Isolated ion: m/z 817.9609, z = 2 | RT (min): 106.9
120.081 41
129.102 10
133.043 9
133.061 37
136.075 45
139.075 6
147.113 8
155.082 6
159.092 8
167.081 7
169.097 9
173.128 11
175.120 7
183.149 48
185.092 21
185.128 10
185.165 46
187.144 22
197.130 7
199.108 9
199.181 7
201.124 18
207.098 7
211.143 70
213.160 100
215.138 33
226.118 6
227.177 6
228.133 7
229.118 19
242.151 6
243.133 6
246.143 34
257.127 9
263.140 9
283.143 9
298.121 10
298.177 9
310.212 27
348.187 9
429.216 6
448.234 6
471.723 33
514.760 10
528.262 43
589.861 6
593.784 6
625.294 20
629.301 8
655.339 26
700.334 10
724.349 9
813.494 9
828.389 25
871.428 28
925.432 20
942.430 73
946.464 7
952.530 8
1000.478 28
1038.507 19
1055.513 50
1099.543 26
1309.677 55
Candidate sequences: {"VLLPLVEFVNYNSK": "99%"}
Intensity explained: 36%
From protein: Uncharacterized protein (GL50803_0010698, A8BD37)
Location: 547-560
Taxon: Giardia intestinalis
Observed mass: 1633.907 Da
Residues the ladder does not order: V1-L2, P4-L5, F8-V9, N10-Y11, N12-S13
Peak annotations:
* 147.113 = y1
* 348.187 = y3
* 625.294 = y5
* 871.428 = y7
* 1000.478 = y8
* 1099.543 = y9
* 1309.677 = y11
* 655.339 = y11++
* 213.160 = b2
* 129.102 = y1-H2O
* 185.165 = a2
* 310.212 = internal PLV
* 120.081 = immonium F
* 136.075 = immonium Y

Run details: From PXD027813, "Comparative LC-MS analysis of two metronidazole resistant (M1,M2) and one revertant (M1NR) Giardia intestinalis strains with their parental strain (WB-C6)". The sample was obtained from Giardia lamblia ATCC 50803. Recorded for this sample: material: trophozoite cells; medium: TYI-S-33; strain: WB-C6; genotype: parental, metronidazole sensitive. The protease used was trypsin. Instrument and fragmentation method: Q Exactive Plus, HCD.